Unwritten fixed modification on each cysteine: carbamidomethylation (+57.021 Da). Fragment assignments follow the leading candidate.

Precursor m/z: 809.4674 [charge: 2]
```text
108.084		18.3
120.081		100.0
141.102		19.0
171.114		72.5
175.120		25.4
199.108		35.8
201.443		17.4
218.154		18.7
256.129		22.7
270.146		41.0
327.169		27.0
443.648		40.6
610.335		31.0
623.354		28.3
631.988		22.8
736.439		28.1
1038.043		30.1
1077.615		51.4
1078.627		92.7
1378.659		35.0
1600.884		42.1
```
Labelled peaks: 175.120 y1 +R, 623.354 y5, 736.439 y6 +L, 199.108 b2 +TP, 270.146 b3 +A, 171.114 a2, 256.129 int(PAS), 327.169 int(PASA)
Interpretation: TPASAIEVLLYTIAR
Match confidence: fairly high, 90%
Lower-ranked matches: none found
Molecular formula: C74H124N18O22
Error: +4.0 ppm
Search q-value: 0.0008
Protein: Transporter (FUT82_04500, A0A0B7GXT0)
Protein positions: 88-102
Observed mass: 1616.920 Da
Residues whose order the peaks leave open: T1-P2, S4-L9, Y11-A14

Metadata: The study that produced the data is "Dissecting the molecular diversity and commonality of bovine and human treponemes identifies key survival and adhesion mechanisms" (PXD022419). Experimental condition: material: cell pellet. Digest: trypsin. MS instrument: Q Exactive.